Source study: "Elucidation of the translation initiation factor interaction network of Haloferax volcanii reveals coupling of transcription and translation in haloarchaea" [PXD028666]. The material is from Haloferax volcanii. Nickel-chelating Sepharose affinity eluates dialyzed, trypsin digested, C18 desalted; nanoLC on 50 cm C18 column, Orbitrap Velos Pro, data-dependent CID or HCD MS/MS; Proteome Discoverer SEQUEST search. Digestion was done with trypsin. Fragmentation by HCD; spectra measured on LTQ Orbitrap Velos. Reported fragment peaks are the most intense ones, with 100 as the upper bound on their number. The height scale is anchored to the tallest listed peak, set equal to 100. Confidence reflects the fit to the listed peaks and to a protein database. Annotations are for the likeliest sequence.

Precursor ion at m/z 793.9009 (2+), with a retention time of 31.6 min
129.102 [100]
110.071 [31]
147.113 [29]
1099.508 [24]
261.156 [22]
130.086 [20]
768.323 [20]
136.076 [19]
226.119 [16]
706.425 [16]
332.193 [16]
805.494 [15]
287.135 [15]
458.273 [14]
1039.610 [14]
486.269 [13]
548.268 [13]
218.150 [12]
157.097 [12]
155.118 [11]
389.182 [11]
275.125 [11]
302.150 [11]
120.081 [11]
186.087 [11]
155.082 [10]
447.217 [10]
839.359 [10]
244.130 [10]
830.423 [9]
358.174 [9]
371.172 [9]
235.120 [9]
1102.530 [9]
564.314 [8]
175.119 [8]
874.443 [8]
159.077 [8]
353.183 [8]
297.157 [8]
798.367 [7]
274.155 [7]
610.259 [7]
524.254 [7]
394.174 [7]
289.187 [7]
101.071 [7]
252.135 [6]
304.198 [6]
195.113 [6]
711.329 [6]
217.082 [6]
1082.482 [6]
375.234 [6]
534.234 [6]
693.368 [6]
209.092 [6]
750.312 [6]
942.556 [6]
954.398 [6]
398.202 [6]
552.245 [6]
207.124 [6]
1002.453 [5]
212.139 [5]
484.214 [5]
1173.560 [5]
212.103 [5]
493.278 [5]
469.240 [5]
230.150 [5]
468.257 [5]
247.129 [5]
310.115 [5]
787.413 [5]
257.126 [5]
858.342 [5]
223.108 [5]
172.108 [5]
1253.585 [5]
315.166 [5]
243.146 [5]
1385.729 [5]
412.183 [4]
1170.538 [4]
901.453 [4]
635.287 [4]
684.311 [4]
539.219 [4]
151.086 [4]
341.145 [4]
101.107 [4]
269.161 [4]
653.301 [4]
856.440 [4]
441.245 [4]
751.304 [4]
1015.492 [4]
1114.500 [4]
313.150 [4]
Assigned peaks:
immonium K	101.107
immonium H	110.071
immonium F	120.081
a2+	129.102
y1-NH3+	130.086
y1+	147.113
b2+	157.097
y2+	218.150
y3+	289.187
internal GVGT	315.166
y5+	493.278
y6+	564.314
y8+	830.423
y9+	901.453
y10+	1015.492
y11+	1102.530
y12+	1173.560
Peptide call: VGVGTASNAHEAGFAAK (confidence 99%)
Modifications: none
Elemental formula: C68H107N21O23
Mass error: +1.5 ppm
Matched intensity: 30%
Bonds covered: 11 of 16
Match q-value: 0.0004
Protein: GTP cyclohydrolase III (gch3, A0A558GCS9)
Residues: 220-236
Taxon: Haloferax volcanii
Residues whose order the peaks leave open: V1-G2, V3-T5, H10-E11, G13-F14
Apparently also in the isolation window: KTGQAPGFSYTDANK [z=2] - b2+ 230.150, y2+ 261.156, y3+ 332.193, y4+ 447.217, b5+ 486.269, y5+ 548.268, y6+ 711.329, b8+ 787.413, y7+ 798.367, b9+ 874.443, y9+ 1002.453, y10+ 1099.508, y11+ 1170.538, b12+ 1253.585